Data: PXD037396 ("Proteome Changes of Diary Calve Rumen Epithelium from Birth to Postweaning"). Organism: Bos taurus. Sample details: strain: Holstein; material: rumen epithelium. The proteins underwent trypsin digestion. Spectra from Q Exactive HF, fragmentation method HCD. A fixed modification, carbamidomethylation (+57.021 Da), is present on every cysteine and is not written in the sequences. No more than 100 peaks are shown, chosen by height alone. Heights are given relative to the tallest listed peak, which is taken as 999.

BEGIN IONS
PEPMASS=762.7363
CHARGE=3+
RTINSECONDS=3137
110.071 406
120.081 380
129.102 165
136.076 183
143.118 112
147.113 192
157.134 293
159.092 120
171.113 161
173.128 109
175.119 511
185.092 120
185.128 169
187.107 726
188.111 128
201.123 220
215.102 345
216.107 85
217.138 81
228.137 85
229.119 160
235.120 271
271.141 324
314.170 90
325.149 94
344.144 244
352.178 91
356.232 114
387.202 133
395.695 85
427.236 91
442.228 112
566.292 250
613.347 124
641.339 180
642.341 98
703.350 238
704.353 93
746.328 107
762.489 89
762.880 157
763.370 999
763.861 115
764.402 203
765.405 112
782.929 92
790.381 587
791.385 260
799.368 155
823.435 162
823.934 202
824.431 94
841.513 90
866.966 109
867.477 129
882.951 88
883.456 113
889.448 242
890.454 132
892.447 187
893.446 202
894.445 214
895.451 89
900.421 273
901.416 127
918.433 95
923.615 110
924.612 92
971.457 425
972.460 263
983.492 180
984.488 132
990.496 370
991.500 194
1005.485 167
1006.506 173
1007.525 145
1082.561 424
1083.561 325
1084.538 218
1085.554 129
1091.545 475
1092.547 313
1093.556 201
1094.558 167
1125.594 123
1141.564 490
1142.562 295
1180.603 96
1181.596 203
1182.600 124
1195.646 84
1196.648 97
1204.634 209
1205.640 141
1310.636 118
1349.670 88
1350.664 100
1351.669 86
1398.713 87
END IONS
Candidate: GLFSVHPSTGVITTVSHYLDR (secure)
Formula: C103H160N28O31
Theoretical neutral mass: 2285.1804 Da
Precursor neutral mass: 2285.187 Da
Specificity: one end was not made by the enzyme
Peaks accounted for: 110.07 imm. H, 120.08 imm. F, 136.08 imm. Y, 143.12 a2, 171.11 b2, 175.12 y1, 352.18 y5^2, 387.20 b4-H2O, 395.70 y6^2, 442.23 int. PSTGV, 566.29 y4, 613.35 a6, 641.34 b6, 642.34 b6 isotope, 703.35 y5, 704.35 y5 isotope, 790.38 y6, 791.39 y6 isotope, 823.44 y15^2, 823.93 y15^2 isotope, 824.43 y15^2 2nd isotope, 882.95 y16-H2O^2, 883.46 y16-H2O^2 isotope, 889.45 y7, 890.45 y7 isotope, 983.49 b10, 984.49 b10 isotope, 990.50 y8, 991.50 y8 isotope, 1082.56 b11, 1083.56 b11 isotope, 1091.55 y9, 1092.55 y9 isotope, 1093.56 y9 2nd isotope, 1094.56 y9 3rd isotope, 1195.65 b12, 1196.65 b12 isotope, 1204.63 y10, 1205.64 y10 isotope